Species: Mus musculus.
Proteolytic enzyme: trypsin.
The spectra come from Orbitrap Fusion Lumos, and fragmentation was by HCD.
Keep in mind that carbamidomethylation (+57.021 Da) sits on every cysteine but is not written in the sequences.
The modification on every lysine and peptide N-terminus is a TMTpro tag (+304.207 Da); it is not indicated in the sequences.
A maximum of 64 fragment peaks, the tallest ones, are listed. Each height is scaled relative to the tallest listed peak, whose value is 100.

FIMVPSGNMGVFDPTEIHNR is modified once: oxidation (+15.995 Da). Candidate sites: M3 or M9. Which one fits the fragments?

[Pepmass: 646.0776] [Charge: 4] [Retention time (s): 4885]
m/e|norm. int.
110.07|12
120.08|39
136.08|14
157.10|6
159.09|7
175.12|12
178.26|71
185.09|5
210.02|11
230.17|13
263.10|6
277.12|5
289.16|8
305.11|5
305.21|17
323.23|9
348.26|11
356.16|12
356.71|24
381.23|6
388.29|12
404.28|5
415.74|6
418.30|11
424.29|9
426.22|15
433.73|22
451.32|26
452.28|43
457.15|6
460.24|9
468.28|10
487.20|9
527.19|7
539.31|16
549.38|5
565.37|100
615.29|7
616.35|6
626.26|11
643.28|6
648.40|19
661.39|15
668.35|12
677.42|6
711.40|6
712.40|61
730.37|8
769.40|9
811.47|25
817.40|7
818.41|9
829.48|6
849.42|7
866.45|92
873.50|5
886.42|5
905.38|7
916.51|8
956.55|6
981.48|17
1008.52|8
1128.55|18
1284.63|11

b3 at 712.40 and b4 at 811.47 can be explained by M3 but not by M9. The site turns out to be M3: FIM(+15.99)VPSGNMGVFDPTEIHNR.

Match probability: 99%
Identified fragments: immonium H 110.07 | immonium F 120.08 | internal-GV 157.10 | y1 175.12 | internal-PS 185.09 | internal-FD 263.10 | y2 289.16 | whole tag 305.21 | internal-PSGN 356.16 | a1 424.29 | y3 426.22 | y7 2+ 433.73 | b1 452.28 | internal-PSGNM 487.20 | y4 539.31 | b2 565.37 | b3-CH4SO 648.40 | y5 668.35 | b3 712.40 | y6 769.40 | b4 811.47 | y7-NH3 849.42 | y7 866.45 | y8 981.48 | y9 1128.55 | y11 1284.63